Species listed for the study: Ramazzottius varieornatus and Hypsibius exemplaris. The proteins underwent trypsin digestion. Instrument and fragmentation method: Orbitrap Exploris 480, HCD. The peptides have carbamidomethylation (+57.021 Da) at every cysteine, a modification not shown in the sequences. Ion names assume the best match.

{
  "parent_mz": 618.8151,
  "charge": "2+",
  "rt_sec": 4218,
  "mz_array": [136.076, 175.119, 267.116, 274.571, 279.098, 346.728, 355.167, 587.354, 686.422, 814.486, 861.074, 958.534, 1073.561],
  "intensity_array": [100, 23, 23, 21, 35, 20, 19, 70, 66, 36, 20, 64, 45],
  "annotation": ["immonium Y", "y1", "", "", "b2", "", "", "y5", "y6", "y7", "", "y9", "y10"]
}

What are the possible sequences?
1. YDGSQVEAVLR: 99%

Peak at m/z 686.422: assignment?
The ion y6 accounts for m/z 686.422: the last 6 residues (VEAVLR), charge 1+.